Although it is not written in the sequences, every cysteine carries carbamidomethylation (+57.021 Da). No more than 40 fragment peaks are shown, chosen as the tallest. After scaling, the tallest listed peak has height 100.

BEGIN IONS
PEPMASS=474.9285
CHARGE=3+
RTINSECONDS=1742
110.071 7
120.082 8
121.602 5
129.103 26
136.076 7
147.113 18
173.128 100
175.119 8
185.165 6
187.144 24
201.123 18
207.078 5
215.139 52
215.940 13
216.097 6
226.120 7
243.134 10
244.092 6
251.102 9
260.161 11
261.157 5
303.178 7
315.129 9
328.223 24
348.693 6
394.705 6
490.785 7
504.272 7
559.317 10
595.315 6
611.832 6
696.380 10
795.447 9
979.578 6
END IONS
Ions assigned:
147.113 → y1
261.157 → y2
559.317 → y6
696.380 → y7
348.693 → y7^2+
795.447 → y8
979.578 → y10
611.832 → y12^2+
201.123 → b2
129.103 → y1-H2O
173.128 → a2
216.097 → int(NE-CO)
244.092 → int(NE)
315.129 → int(NEA)
110.071 → imm. H
Shortlist:
1. SLNEALVHGGIANK [very strong]
Intensity explained: 52%
Bond coverage: 7 of 13
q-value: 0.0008
Measured neutral mass: 1421.764 Da
Residues the ladder does not order: S1-L2, N3-E4, A5-L6, G9-A12

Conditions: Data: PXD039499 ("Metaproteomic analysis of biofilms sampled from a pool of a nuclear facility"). Sample conditions: organism: biofilm bacterial community (Sphingomonas, Caulobacter, Acidovorax); material: biofilm scraped from pool wall; setting: storage pool for radioactive materials in a nuclear facility. Digestion protease: trypsin. The spectra were recorded on Q Exactive HF.